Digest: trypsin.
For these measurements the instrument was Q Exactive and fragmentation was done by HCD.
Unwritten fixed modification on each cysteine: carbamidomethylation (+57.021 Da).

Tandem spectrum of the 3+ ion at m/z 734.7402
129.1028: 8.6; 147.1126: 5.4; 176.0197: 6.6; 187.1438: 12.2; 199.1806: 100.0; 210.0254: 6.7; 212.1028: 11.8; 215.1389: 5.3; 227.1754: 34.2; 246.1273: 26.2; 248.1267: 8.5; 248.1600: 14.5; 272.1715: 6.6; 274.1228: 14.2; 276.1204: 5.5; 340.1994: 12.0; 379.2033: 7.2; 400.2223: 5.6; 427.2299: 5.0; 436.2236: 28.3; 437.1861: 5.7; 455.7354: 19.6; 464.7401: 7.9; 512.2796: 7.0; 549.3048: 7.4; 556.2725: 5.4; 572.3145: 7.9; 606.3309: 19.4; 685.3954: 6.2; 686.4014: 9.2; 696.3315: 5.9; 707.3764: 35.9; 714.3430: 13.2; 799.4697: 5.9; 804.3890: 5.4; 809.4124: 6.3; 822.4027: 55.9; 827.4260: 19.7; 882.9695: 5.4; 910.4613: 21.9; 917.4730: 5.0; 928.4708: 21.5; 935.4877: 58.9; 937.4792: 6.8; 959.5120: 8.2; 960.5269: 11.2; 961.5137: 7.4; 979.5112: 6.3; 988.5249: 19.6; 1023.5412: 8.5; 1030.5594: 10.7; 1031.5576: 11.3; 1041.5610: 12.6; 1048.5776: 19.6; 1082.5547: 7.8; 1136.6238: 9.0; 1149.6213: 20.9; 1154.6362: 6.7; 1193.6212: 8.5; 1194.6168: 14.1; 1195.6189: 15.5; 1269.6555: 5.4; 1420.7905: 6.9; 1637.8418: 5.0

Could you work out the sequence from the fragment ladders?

The neutral mass calculated from the precursor m/z 734.7402 and charge 3+ is 2201.199 Da.

The y ions, taken from the C-terminus, build up from water plus a proton (19.018):
y1 147.1126: +128.0948 = K
y2 248.1600: +101.0474 = T
y3 379.2033: +131.0433 = M
y4 436.2236: +57.0203 = G
y5 549.3048: +113.0812 = L/I
y6 606.3309: +57.0261 = G
y7 707.3764: +101.0455 = T
y8 822.4027: +115.0263 = D
y9 935.4877: +113.0850 = L/I
y10 1048.5776: +113.0899 = L/I
y11 1149.6213: +101.0437 = T
y 1420.7905: +271.1692 = a gap of unknown composition
The whole peptide (MH+) lies 781.42 above the last y ion, matching a gap of unknown composition

b series | from N-terminus | start H+ (1.007):
b2 227.1754: +226.1681 = a gap consistent with L/I + L/I
b 1154.6362: +927.4608 = a gap of unknown composition

From b 227.1754, y 1420.7905 and the neutral mass: 555.25 = a gap of unknown composition

Partial sequence: <gap 226.1681><gap 555.25><gap 271.1692>TLLDTGLGMTK. L = Leu or Ile.

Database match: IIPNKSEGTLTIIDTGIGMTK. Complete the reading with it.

226.1681 = II (calculated 226.168)
555.25 = PNKSE (calculated 555.265)
271.1692 = GTL (calculated 271.153)
Whole peptide: calculated 2201.198 Da, measured 2201.199.

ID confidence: 99%
Annotation: 129.1028 y1-H2O, 147.1126 y1, 187.1438 internal TL-CO, 199.1806 a2, 212.1028 internal PN, 215.1389 internal TL, 227.1754 b2, 248.1600 y2, 340.1994 internal PNK, 379.2033 y3, 427.2299 internal PNKS, 436.2236 y4, 549.3048 y5, 556.2725 internal PNKSE, 606.3309 y6, 707.3764 y7, 804.3890 y8-H2O, 822.4027 y8, 882.9695 y17(2+), 917.4730 y9-H2O, 935.4877 y9, 979.5112 y19-H2O(2+), 988.5249 y19(2+), 1030.5594 y10-H2O, 1031.5576 y10-NH3, 1048.5776 y10, 1136.6238 b11-H2O, 1149.6213 y11, 1154.6362 b11, 1420.7905 y14